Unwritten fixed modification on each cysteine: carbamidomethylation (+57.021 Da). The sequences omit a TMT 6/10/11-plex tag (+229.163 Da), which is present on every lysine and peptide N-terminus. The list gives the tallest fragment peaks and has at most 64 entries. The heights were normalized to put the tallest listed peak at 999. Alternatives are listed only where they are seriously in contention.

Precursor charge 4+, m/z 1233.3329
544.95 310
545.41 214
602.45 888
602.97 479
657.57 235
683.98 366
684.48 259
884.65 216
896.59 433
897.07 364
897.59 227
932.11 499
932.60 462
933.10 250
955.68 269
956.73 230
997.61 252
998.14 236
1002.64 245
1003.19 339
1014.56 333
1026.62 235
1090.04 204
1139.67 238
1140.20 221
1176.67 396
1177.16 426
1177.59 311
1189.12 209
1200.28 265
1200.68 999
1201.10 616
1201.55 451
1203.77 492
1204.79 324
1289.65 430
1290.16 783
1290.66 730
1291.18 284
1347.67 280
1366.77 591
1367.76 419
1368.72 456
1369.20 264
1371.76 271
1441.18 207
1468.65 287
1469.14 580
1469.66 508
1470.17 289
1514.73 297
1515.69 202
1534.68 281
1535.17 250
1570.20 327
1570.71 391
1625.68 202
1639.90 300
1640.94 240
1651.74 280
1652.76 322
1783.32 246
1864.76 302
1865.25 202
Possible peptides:
1. KGELSDDYPSLQAMGWDGN(deam)EVGSFHVHSGAWVCSQFPGYR, unlikely
2. KGELSDDYPSLQAMGWDGNEVGSFHVHSGAWVCSQFPGYR at M+1, unlikely
3. KGELSDDYPSLQAMGWDGNEVGSFHVHSGAWVCSQ(deam)FPGYR, unlikely
4. KGELSDDYPSLQ(deam)AMGWDGNEVGSFHVHSGAWVCSQFPGYR, unlikely
Fragment ions under the best match:
1014.56 y8
1514.73 y13
1651.74 y14
1139.67 y20(2+)
1290.16 y23(2+)
1347.67 y24(2+)
1469.14 y26(2+)
1534.68 y27(2+)
1570.20 y28(2+)
1189.12 y32(3+)
1864.76 y33(2+)
544.95 b6(2+)
1203.77 b7
602.45 b7(2+)
1366.77 b8
683.98 b8(2+)
896.59 b12(2+)
932.11 b13(2+)
1176.67 b17(2+)
955.68 b5-H2O
997.61 b14(2+) or y8-NH3
1090.04 y19(2+) or y29(3+)
1204.79 b7 M+1
1367.76 b8 M+1
1515.69 y13 M+1
1652.76 y14 M+1

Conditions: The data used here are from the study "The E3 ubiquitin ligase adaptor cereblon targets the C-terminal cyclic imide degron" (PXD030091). The study covers Homo sapiens and Bos taurus. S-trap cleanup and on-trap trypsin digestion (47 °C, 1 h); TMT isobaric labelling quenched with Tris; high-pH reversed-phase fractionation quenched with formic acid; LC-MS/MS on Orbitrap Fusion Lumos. The sample: material: eye lens; extract: tryptic peptides, high-pH reversed-phase fraction; fraction: 4. Proteins were cut into peptides with trypsin. The peptide ions were fragmented by CID; the mass spectrometer was Orbitrap Fusion Lumos. Fragment m/z values are accurate only to about 0.5.